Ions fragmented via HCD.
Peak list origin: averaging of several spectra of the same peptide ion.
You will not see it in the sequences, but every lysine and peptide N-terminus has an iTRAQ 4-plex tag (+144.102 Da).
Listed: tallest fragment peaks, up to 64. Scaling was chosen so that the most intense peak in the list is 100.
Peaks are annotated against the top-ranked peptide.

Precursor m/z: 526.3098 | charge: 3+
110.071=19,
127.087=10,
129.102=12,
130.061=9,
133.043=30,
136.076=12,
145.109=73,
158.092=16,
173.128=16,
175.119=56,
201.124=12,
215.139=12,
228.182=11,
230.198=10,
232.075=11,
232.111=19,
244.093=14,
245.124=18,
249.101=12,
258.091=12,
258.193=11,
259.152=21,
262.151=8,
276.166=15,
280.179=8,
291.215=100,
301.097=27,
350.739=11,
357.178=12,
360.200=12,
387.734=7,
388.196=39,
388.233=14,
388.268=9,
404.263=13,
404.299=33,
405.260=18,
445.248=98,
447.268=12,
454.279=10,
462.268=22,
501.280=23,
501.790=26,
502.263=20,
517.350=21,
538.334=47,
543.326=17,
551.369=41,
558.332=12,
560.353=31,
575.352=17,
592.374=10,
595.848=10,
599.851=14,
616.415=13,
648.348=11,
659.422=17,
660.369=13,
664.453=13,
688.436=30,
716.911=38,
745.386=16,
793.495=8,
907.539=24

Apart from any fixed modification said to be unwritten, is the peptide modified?
No modification to report.

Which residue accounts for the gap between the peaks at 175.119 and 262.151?
The two peaks differ by 87.032; this matches serine (S), residue mass 87.032.

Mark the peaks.
y1 175.119; y2 262.151; y4 462.268; y5 575.352; y6 688.436; y8^2+ 538.334; y9^2+ 595.848; y10^2+ 660.369; b1 258.193; b3 502.263; b4^2+ 387.734; b5^2+ 445.248; b6^2+ 501.790; b7^2+ 558.332; y1-NH3 158.092; y2-NH3 245.124; b8-H2O^2+ 599.851; a1 230.198; intact tag 145.109

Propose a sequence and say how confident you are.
{"LEDKDLLTVSR": "99%"}

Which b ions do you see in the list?
b1, b3, b4, b5, b6 and b7.

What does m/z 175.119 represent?
The peak at m/z 175.119 is assigned to y1, which represents the last residue (R), charge 1+.

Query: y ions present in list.
y1, y2, y4, y5, y6, y8, y9 and y10.